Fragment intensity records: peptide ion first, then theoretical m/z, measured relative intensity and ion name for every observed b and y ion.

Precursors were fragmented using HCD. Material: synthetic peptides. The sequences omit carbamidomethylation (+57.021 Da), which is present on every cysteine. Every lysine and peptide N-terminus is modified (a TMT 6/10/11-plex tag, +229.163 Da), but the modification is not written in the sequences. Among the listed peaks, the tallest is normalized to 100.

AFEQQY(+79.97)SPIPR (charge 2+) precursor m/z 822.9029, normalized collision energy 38
[175.12,20] "y(1)"
[272.17,100] "y(2)"
[301.21,40] "b(1)"
[385.26,2] "y(3)"
[448.28,19] "b(2)"
[482.31,15] "y(4)"
[569.34,7] "y(5)"
[577.32,26] "b(3)"
[705.38,15] "b(4)"
[812.37,4] "y(6)"
[833.44,18] "b(5)"
[940.43,2] "y(7)"
[1076.47,6] "b(6)"
[1163.50,11] "b(7)"
[1197.53,4] "y(9)"
[1260.55,3] "b(8)"
[1344.60,8] "y(10)"
[1373.63,8] "b(9)"

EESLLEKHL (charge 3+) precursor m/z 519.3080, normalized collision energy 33
[132.10,2] "y(1)"
[269.16,26] "y(2)"
[313.71,10] "y(3)(2+)"
[359.21,2] "b(1)"
[378.23,8] "y(4)(2+)"
[434.78,7] "y(5)(2+)"
[488.26,4] "b(2)"
[491.32,1] "y(6)(2+)"
[534.83,3] "y(7)(2+)"
[575.29,16] "b(3)"
[599.36,1] "y(8)(2+)"
[626.42,9] "y(3)"
[644.38,100] "b(7)(2+)"
[688.37,31] "b(4)"
[712.91,6] "b(8)(2+)"
[755.46,8] "y(4)"
[801.46,9] "b(5)"
[868.55,3] "y(5)"
[930.50,6] "b(6)"

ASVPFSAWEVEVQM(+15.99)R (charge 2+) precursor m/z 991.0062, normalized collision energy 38
[175.12,12] "y(1)"
[301.21,29] "b(1)"
[388.24,100] "b(2)"
[487.31,69] "b(3)"
[549.28,2] "y(4)"
[584.36,2] "b(4)"
[678.32,1] "y(5)"
[731.43,5] "b(5)"
[777.39,1] "y(6)"
[818.46,6] "b(6)"
[889.50,12] "b(7)"
[1075.58,4] "b(8)"
[1204.62,5] "b(9)"
[1303.69,2] "b(10)"
[1432.73,10] "b(11)"
[1494.70,1] "y(12)"
[1531.80,2] "b(12)"

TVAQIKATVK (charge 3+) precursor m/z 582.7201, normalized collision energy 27
[331.22,36] "b(1)"
[376.28,60] "y(1)"
[430.29,15] "b(2)"
[475.34,20] "y(2)"
[501.32,17] "b(3)"
[502.85,40] "y(5)(2+)"
[550.37,100] "b(6)(2+)"
[559.39,53] "y(6)(2+)"
[576.39,46] "y(3)"
[585.88,69] "b(7)(2+)"
[623.42,27] "y(7)(2+)"
[629.38,26] "b(4)"
[636.41,52] "b(8)(2+)"
[647.43,45] "y(4)"
[658.94,65] "y(8)(2+)"
[685.94,44] "b(9)(2+)"
[708.47,45] "y(9)(2+)"
[742.47,12] "b(5)"

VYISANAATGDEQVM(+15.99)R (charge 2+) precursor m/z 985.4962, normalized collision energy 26
[175.12,20] "y(1)"
[322.15,6] "y(2)"
[329.24,100] "b(1)"
[421.22,3] "y(3)"
[492.30,70] "b(2)"
[549.28,20] "y(4)"
[605.39,83] "b(3)"
[678.32,73] "y(5)"
[692.42,34] "b(4)"
[763.46,30] "b(5)"
[793.35,3] "y(6)"
[821.38,3] "y(15)(2+)"
[850.37,12] "y(7)"
[877.50,29] "b(6)"
[948.54,33] "b(7)"
[951.42,17] "y(8)"
[1019.57,34] "b(8)"
[1022.46,19] "y(9)"
[1093.49,16] "y(10)"
[1120.62,20] "b(9)"
[1177.64,3] "b(10)"
[1207.54,17] "y(11)"
[1278.57,19] "y(12)"
[1292.67,70] "b(11)"
[1365.61,47] "y(13)"
[1421.71,18] "b(12)"
[1478.69,19] "y(14)"
[1549.77,7] "b(13)"
[1641.75,31] "y(15)"
[1648.84,6] "b(14)"
[1795.87,4] "b(15)"